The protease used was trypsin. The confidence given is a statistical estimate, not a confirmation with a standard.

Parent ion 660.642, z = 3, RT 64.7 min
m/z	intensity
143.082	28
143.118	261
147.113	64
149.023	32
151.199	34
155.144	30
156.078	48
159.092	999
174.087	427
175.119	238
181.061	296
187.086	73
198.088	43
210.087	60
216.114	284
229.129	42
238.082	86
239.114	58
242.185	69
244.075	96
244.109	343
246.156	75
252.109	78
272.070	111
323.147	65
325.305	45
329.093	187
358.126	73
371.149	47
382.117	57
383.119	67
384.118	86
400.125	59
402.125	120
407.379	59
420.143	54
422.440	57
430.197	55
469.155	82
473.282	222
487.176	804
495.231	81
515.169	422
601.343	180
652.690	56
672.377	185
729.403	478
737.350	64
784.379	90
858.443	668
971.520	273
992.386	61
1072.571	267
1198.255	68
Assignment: (pyro)-QC(cam)GWAANHTLEGAQNLAR
Estimated probability: 99%
PTMs: cyclisation to pyroglutamate on the N-terminus and carbamidomethylation on C2
Elemental formula: C83H126N28O27S
Matched intensity: 69%
Backbone bonds with an ion: 12 of 17
From protein: S-ribosylhomocysteine lyase (luxS, Q9ZMW8)
Residues: 121-138
Taxon: Helicobacter pylori
Order not shown by the fragments: Q1-C2, A5-H8, N15-L16
Fragment annotation: 143.082 internal AA, 159.092 imm(W), 175.119 y1, 216.114 internal GW-CO, 229.129 y2-NH3, 239.114 internal HT, 244.075 a2, 244.109 internal GW, 246.156 y2, 252.109 internal NH, 272.070 b2, 323.147 internal ANH, 329.093 b3, 473.282 y4, 487.176 a4, 515.169 b4, 601.343 y5, 672.377 y6, 729.403 y7, 858.443 y8, 971.520 y9, 1072.571 y10